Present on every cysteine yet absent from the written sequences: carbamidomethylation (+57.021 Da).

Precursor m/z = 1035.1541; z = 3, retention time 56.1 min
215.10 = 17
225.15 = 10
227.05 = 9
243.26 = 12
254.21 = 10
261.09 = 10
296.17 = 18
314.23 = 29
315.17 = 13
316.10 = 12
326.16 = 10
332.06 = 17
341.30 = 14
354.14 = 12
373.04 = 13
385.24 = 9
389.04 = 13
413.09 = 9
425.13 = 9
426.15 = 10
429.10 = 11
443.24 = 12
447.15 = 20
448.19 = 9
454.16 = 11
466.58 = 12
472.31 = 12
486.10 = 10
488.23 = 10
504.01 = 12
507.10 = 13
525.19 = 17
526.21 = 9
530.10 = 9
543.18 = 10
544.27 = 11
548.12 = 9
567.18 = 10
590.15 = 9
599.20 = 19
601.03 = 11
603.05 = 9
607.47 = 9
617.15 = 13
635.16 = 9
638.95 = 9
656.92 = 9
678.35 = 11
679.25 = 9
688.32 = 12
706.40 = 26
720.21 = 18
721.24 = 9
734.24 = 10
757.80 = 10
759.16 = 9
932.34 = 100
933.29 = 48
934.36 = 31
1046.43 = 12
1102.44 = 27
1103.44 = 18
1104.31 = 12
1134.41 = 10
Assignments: 932.34 y8; 933.29 y8 M+1; 314.23 b3 or y3-18; 1102.44 y10; 706.40 b7 or b14(2+); 447.15 y4; 1103.44 y10 M+1; 296.17 b3-18; 720.21 y6; 525.19 b6-18; 332.06 y3; 472.31 b5; 688.32 b7-18; 429.10 y4-18; 454.16 b5-18; 543.18 b6; 721.24 y6 M+1; 385.24 b4
Sequences that fit: {"EALASAYPGVYMTGASFEGVGIPDCIDQGK": 0.90}
Modifications: only the fixed ones; Formula: C136H207N33O46S2; Bond coverage: 8 of 29; Protein: Coproporphyrinogen III oxidase (cgoX, P32397); Taxon: Bacillus subtilis; Observed mass: 3102.440 Da

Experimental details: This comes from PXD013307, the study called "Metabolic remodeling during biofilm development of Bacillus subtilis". Organism(s): Bacillus subtilis subsp. subtilis NCIB 3610 = ATCC 6051 = DSM 10. Conditions of this sample: strain: NCIB 3610; material: pellicle biofilm cells; time: 28 h. Proteins were proteolysed with trypsin. Fragmentation mode: HCD. Low-resolution MS/MS; allow 0.5 m/z on fragment masses.